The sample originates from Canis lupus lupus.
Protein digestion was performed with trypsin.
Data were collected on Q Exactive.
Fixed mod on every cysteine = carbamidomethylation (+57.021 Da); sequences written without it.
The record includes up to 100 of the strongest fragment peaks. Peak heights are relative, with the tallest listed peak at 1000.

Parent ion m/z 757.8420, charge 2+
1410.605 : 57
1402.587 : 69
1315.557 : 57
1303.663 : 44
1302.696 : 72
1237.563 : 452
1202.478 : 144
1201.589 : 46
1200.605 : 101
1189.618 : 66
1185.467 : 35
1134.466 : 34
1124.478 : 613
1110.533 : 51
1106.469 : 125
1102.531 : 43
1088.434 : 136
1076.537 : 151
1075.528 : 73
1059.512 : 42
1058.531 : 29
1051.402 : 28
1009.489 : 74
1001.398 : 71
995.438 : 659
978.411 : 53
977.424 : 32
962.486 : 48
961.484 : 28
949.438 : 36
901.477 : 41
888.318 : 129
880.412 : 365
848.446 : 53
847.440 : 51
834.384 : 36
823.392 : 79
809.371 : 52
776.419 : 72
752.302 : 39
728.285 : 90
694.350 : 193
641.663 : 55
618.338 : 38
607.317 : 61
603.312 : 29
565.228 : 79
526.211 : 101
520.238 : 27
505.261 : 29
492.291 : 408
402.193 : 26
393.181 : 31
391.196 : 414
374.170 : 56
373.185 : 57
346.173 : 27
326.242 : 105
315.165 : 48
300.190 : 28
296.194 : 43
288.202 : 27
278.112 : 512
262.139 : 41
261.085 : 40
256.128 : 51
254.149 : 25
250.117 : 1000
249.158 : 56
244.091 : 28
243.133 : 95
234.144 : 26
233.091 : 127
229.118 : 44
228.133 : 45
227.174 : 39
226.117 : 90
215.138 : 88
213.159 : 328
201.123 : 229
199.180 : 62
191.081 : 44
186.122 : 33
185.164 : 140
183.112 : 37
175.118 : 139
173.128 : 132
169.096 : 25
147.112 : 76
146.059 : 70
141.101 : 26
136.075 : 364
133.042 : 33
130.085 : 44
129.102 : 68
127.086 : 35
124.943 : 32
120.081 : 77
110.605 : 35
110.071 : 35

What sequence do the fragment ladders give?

The neutral mass is 1513.669 Da for the 2+ precursor at m/z 757.8420.

Stepping through the y ions from the C-terminus, beginning from water plus a proton (19.018):
y1 175.118: +156.100 = R
y2 288.202: +113.084 = L/I
y4 492.291: +204.089 = a gap (could be F + G, in either order)
y5 607.317: +115.026 = D
y6 694.350: +87.033 = S
y7 823.392: +129.042 = E
y8 880.412: +57.020 = G
y9 995.438: +115.026 = D
y10 1124.478: +129.040 = E
y11 1237.563: +113.085 = L/I
Step from the final y ion to the whole peptide (MH+): 277.11 = a gap (could be N + Y, in either order)

Take a proton (1.007) as the start and read the b series from the N-terminus:
b2 278.112: +277.105 = a gap (could be N + Y, in either order)
b3 391.196: +113.084 = L/I
b4 520.238: +129.042 = E

The steps fix [277.105]LEDGESD[204.089]LR, where a mass stands for residues that they leave open. Each L may be isoleucine.

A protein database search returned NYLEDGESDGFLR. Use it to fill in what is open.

277.105 = NY (calculated 277.106)
204.089 = GF (calculated 204.090)
Whole peptide: calculated 1513.669 Da, measured 1513.669.

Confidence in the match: almost certain
Annotation: [(120.081, "imm(F)"), (136.075, "imm(Y)"), (175.118, "y1"), (215.138, "int LE-CO"), (243.133, "int LE"), (250.117, "a2"), (261.085, "b2-NH3"), (278.112, "b2"), (288.202, "y2"), (373.185, "b3-H2O"), (374.170, "b3-NH3"), (391.196, "b3"), (492.291, "y4"), (520.238, "b4"), (607.317, "y5"), (694.350, "y6"), (823.392, "y7"), (880.412, "y8"), (977.424, "y9-H2O"), (978.411, "y9-NH3"), (995.438, "y9"), (1106.469, "y10-H2O"), (1124.478, "y10"), (1237.563, "y11")]